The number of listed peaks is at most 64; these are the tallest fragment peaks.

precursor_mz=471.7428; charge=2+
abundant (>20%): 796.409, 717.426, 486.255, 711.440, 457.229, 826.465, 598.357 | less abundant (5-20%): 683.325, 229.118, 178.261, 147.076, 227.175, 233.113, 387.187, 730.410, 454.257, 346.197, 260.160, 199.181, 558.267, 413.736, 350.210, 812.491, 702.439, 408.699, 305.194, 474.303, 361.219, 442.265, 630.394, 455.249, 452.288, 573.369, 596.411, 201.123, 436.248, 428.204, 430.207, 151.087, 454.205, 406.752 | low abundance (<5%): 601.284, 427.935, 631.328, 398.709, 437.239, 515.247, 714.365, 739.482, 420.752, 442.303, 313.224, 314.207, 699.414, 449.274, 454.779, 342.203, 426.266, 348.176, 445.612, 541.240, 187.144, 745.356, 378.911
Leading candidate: VEIDPEIQ, strong; alternatively VELDPEIQ, very weak
The sequence fits with Ile and with Leu.
PTMs: none
Theoretical neutral mass: 941.4706 Da
Error: +0.5 ppm
Explained intensity: 35%
Neutral mass: 941.471 Da
Stretches of unproven order: V1-E2, P5-E6
Fragment ions under the best match: {"y1": 147.08, "y2": 260.16, "y4": 486.26, "y5": 601.28, "y6": 714.37, "b2": 229.12, "b3": 342.20, "b4": 457.23, "b6": 683.33, "b7": 796.41, "a2": 201.12, "a3": 314.21}
Likely also present: ILSGVIRSV, charge 2, m/z 472.30; its peaks: b2 227.18, y3 361.22, y4 474.30, y5 573.37, y6 630.39, y7 717.43, b7 739.48

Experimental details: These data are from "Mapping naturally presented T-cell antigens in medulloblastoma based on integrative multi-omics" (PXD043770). Source species: Homo sapiens. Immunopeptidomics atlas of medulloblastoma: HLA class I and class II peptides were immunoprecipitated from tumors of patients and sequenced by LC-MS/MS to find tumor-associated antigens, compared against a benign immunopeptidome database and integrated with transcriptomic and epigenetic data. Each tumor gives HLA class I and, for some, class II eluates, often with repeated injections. Experimental condition: material: brain tumor tissue; clinical group: medulloblastoma; extract: HLA class I immunoprecipitation (W6/32). Measurement was carried out with no protease digestion. Fragment spectra were generated by CID and measured on Orbitrap Fusion Lumos.